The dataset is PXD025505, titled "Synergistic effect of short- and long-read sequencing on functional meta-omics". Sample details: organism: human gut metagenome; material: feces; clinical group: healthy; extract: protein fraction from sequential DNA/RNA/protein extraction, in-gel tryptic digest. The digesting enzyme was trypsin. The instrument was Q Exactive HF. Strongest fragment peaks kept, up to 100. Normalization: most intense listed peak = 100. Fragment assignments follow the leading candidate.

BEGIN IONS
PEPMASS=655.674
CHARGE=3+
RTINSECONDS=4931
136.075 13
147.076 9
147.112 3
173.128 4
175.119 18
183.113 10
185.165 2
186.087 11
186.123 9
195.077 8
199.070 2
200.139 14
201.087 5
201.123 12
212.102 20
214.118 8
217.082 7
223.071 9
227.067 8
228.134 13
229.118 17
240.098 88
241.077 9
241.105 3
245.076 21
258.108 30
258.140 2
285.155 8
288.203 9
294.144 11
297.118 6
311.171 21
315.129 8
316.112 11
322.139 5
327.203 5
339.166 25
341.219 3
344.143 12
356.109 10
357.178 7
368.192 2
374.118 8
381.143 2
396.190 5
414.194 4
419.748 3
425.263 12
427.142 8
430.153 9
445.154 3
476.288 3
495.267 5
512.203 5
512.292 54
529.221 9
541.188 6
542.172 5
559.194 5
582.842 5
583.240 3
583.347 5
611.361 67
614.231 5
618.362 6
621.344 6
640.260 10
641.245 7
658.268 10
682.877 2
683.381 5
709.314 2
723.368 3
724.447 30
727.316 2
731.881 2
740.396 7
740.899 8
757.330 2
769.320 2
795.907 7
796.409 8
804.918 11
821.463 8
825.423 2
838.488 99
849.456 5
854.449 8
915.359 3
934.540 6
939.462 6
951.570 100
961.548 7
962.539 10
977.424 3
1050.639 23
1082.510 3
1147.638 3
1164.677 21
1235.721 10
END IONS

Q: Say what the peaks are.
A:
m/z 175.12: y1 +R
m/z 288.20: y2 +L
m/z 425.26: y3 +H
m/z 512.29: y4 +S
m/z 611.36: y5 +V
m/z 724.45: y6 +I
m/z 838.49: y7 +N
m/z 419.75: y7++
m/z 951.57: y8 +L
m/z 476.29: y8++
m/z 1050.64: y9 +V
m/z 1164.68: y10 +N
m/z 582.84: y10++
m/z 1235.72: y11 +A
m/z 618.36: y11++
m/z 682.88: y12++ +E
m/z 740.40: y13++ +D
m/z 804.92: y14++ +E
m/z 854.45: y15++ +V
m/z 258.11: b2 +EQ
m/z 357.18: b3 +V
m/z 915.36: b8
m/z 495.27: y4-NH3
m/z 821.46: y7-NH3
m/z 934.54: y8-NH3
m/z 731.88: y13-NH3++
m/z 795.91: y14-H2O++
m/z 796.41: y14-NH3++
m/z 240.10: b2-H2O
m/z 241.08: b2-NH3
m/z 339.17: b3-H2O
m/z 583.24: b5-H2O
m/z 186.09: int(AN)
m/z 186.12: int(NV-CO)
m/z 200.14: int(QV-CO)
m/z 201.09: int(EA)
m/z 201.12: int(VE-CO)
m/z 214.12: int(NV)
m/z 217.08: int(ED-CO)
m/z 227.07: int(ED-H2O)
m/z 228.13: int(QV)
m/z 229.12: int(VE)
m/z 245.08: int(ED)
m/z 285.16: int(ANV)
m/z 297.12: int(EAN-H2O)
m/z 315.13: int(EAN)
m/z 316.11: int(DEA)
m/z 327.20: int(NVL)
m/z 341.22: int(LNI)
m/z 344.14: int(VED)
m/z 356.11: int(EDE-H2O)
m/z 374.12: int(EDE)
m/z 414.19: int(EANV)
m/z 430.15: int(DEAN)
m/z 445.15: int(EDEA)
m/z 583.35: y10++ M+1
m/z 740.90: y13++ M+1

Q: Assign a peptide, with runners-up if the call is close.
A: EQVEDEANVLNIVSHLR
Confidence: 0.99

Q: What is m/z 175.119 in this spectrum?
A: m/z 175.119, ion y1, the last residue (R), charge 1+.

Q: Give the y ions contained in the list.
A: y1, y2, y3, y4, y5, y6, y7, y8, y9, y10, y11, y12, y13, y14 and y15.

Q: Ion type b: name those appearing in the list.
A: b2, b3 and b8.

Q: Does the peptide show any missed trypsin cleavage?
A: Zero.